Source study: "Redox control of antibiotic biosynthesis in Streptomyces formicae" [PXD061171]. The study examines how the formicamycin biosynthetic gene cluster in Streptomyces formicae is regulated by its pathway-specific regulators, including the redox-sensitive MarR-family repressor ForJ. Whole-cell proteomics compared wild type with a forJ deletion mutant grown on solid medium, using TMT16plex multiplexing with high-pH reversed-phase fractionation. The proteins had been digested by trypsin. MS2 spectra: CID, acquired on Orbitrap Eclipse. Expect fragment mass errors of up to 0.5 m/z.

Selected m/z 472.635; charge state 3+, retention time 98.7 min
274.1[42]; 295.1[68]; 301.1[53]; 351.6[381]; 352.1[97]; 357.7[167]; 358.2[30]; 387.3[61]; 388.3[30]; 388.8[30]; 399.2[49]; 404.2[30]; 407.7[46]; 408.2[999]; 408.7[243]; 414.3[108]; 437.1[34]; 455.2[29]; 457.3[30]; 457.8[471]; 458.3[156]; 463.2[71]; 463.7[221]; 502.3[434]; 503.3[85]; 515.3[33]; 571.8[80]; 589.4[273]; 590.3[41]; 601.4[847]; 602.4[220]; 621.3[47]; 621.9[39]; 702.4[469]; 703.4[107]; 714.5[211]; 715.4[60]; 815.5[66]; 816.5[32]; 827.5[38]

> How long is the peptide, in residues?
Its length is 10 residues.

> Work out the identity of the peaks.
{"274.1": "y(2)+", "301.1": "y(5)++", "357.7": "y(6)++", "387.3": "y(3)+", "404.2": "b(1)+", "408.2": "b(5)++", "414.3": "y(7)++", "457.8": "b(6)++", "502.3": "y(4)+", "503.3": "y(4)+ 13C", "515.3": "b(7)++", "589.4": "b(3)+", "590.3": "b(3)+ 13C", "601.4": "y(5)+", "602.4": "y(5)+ 13C", "702.4": "b(4)+", "703.4": "b(4)+ 13C", "714.5": "y(6)+", "715.4": "y(6)+ 13C", "815.5": "b(5)+", "816.5": "b(5)+ 13C", "827.5": "y(7)+"}

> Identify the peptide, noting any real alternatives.
[TMTpro]-VGQLLVDIVR (99%)

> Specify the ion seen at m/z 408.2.
For m/z 408.2, the assignment is b(5)++: the first 5 residues (VGQLL), charge 2+.

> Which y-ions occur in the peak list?
y2, y3, y4, y5, y6 and y7.